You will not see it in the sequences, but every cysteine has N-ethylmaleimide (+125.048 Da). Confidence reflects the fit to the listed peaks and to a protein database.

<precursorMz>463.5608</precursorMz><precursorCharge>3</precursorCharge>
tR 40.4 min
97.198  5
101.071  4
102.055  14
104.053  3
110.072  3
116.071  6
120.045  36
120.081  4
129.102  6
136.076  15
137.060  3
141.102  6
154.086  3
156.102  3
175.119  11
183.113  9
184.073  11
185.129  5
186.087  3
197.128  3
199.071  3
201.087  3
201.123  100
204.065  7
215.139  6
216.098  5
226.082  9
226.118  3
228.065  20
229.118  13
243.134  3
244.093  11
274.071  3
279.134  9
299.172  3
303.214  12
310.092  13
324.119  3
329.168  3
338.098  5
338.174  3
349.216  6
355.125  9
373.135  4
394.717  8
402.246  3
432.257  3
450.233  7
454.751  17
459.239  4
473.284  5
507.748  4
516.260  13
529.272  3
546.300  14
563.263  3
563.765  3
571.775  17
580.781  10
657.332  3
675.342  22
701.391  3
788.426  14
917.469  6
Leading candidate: DLENELENEKR
Est. probability: 99%
Modified residues: none | Precursor error: +1.9 ppm | Explained intensity: 58% | Taxon: Caenorhabditis elegans | Precursor neutral mass: 1387.661 Da
Fragment assignments:
97.198  5 unknown
101.071  4 unknown
102.055  14 imm. E
104.053  3 unknown
110.072  3 unknown
116.071  6 unknown
120.045  36 unknown
120.081  4 unknown
129.102  6 unknown
136.076  15 unknown
137.060  3 unknown
141.102  6 unknown
154.086  3 unknown
156.102  3 unknown
175.119  11 y1
183.113  9 unknown
184.073  11 unknown
185.129  5 unknown
186.087  3 unknown
197.128  3 unknown
199.071  3 unknown
201.087  3 unknown
201.123  100 a2
204.065  7 unknown
215.139  6 int LE-CO
216.098  5 int EN-CO
226.082  9 int EN-H2O
226.118  3 unknown
228.065  20 unknown
229.118  13 b2
243.134  3 int LE
244.093  11 int EN
274.071  3 unknown
279.134  9 unknown
299.172  3 unknown
303.214  12 y2
310.092  13 unknown
324.119  3 unknown
329.168  3 y5-H2O^2+
338.098  5 unknown
338.174  3 y5^2+
349.216  6 unknown
355.125  9 int ENE-H2O
373.135  4 int ENE
394.717  8 y6^2+
402.246  3 unknown
432.257  3 y3
450.233  7 y7-H2O^2+
454.751  17 unknown
459.239  4 y7^2+
473.284  5 unknown
507.748  4 y8-NH3^2+
516.260  13 y8^2+
529.272  3 y4-NH3
546.300  14 y4
563.263  3 unknown
563.765  3 unknown
571.775  17 y9-H2O^2+
580.781  10 y9^2+
657.332  3 y5-H2O
675.342  22 y5
701.391  3 unknown
788.426  14 y6
917.469  6 y7

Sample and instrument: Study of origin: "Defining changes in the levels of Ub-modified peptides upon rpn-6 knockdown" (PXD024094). This one is from Caenorhabditis elegans. Experimental condition: material: whole worms; genotype: wild type; time: day 5 of adulthood; extract: diGly (K-ε-GG) peptide enrichment; treatment: vector RNAi (control). The peptides result from digestion with trypsin. Acquired on Q Exactive HF with HCD.